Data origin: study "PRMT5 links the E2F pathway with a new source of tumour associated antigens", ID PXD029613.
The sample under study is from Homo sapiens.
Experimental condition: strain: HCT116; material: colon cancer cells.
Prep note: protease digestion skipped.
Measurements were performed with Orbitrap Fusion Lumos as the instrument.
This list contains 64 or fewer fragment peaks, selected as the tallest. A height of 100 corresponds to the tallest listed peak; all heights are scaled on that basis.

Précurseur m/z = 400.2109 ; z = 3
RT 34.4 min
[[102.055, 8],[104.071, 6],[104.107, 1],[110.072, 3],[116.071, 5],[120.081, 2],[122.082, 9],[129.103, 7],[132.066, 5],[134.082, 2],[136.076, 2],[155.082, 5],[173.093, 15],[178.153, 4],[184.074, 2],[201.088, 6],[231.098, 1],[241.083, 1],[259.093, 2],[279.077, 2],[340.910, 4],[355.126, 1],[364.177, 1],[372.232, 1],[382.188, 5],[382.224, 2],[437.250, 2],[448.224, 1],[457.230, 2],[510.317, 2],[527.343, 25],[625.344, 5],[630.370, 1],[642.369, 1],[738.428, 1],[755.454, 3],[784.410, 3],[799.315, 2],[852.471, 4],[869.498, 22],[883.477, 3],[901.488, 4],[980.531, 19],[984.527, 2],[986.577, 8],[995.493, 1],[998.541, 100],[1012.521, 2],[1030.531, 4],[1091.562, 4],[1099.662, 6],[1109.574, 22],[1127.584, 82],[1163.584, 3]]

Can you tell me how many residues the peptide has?
A total of 10 residues.

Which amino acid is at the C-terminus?
P, that is, proline.

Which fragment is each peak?
116.071 y1 +P; 527.343 y4 +RRV; 642.369 y5 +D; 755.454 y6 +L; 869.498 y7 +N; 998.541 y8 +E; 1127.584 y9 +E; 201.088 b2 +AE; 510.317 y4-NH3; 625.344 y5-NH3; 738.428 y6-NH3; 852.471 y7-NH3; 980.531 y8-H2O; 1109.574 y9-H2O; 173.093 a2; 231.098 int EE-CO; 241.083 int EE-H2O; 259.093 int EE; 102.055 imm. E

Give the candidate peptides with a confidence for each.
#1 AEENLDRRVP (0.99)

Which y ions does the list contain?
y1, y4, y5, y6, y7, y8 and y9.

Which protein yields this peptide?
Glycerol-3-phosphate dehydrogenase, mitochondrial (GPD2, P43304), residues 708 to 717.

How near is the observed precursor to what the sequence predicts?
A theoretical m/z of 400.2107 puts the error at +0.6 ppm.